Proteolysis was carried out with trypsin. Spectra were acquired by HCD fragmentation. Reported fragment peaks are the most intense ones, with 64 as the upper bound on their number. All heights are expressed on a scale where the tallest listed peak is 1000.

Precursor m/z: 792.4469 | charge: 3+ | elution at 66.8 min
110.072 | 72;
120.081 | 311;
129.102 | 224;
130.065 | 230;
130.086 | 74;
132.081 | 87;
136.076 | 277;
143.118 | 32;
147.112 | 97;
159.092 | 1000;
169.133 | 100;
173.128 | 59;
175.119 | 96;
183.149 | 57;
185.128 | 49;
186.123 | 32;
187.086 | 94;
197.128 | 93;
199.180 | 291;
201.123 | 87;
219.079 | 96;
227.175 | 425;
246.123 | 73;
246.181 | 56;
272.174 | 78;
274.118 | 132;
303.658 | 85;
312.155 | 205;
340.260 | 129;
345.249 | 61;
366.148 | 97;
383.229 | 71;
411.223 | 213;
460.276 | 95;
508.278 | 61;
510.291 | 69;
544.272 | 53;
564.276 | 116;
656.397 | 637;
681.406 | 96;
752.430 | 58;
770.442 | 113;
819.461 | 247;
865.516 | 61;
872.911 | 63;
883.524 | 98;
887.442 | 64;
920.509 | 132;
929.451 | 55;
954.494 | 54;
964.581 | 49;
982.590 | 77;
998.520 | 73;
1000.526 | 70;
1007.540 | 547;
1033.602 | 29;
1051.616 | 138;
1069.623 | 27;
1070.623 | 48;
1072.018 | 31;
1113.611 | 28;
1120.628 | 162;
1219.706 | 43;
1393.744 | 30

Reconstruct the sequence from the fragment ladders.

The precursor at m/z 792.4469, charge 3+, has a neutral mass of 2374.319 Da.

From a start of water plus a proton (19.018), the y ions read from the C-terminal end:
y1 147.112: +128.094 = K
y2 246.181: +99.069 = V
y3 345.249: +99.068 = V
y4 460.276: +115.027 = D
y6 656.397: +196.121 = a mass that would fit P + V
y7 819.461: +163.064 = Y
y8 920.509: +101.048 = T
y9 1007.540: +87.031 = S
y10 1120.628: +113.088 = L/I
y12 1393.744: +273.116 = a mass that would fit C(+57.02) + L/I, or S + W
Last y ion to whole peptide (MH+): 981.58 = a gap of unknown composition

The b series goes from the N-terminus, and its starting value is a proton (1.007):
b2 227.175: +226.168 = a gap consistent with L/I + L/I
b3 340.260: +113.085 = L/I
b 770.442: +430.182 = a gap of unknown composition
b 883.524: +113.082 = L/I
b 982.590: +99.066 = V
b 1069.623: +87.033 = S

Across the two ladders, b 1069.623 to the complement of y 1120.628: 186.08 = W

So far the sequence reads (226.168 Da)L(430.182 Da)LVSWLSTY(196.121 Da)DVVK, with masses in place of the unread parts. Any L could be I.

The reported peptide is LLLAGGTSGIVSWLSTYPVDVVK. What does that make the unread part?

Gap 226.168 -> LL (226.168)
Gap 430.182 -> AGGTSG (430.181)
Gap 196.121 -> PV (196.121)
Its calculated mass is 2374.315 Da, and the precursor gives 2374.319.

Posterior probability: 99%
Peak identities: imm(W) = 159.092 | y6 = 656.397 | y9 = 1007.540 | b2 = 227.175 | a2 = 199.180 | imm(Y) = 136.076 | y7 = 819.461 | y1-H2O = 129.102 | int(PVDV) = 411.223 | int(PVD) = 312.155 | y10 = 1120.628 | b12-H2O = 1051.616 | y8 = 920.509 | int(SW) = 274.118 | b3 = 340.260 | b9 = 770.442 | int(PV-CO) = 169.133 | b10 = 883.524 | y1 = 147.112 | y4 = 460.276 | int(PV) = 197.128 | int(LS) = 201.123 | b11 = 982.590 | y1-NH3 = 130.086 | int(SW-CO) = 246.123 | int(PVDVV) = 510.291 | b10-H2O = 865.516 | y3 = 345.249 | y3^2+ = 173.128 | b9-H2O = 752.430 | y2 = 246.181 | int(LA) = 185.128 | b11-H2O = 964.581 | y12 = 1393.744 | b12 = 1069.623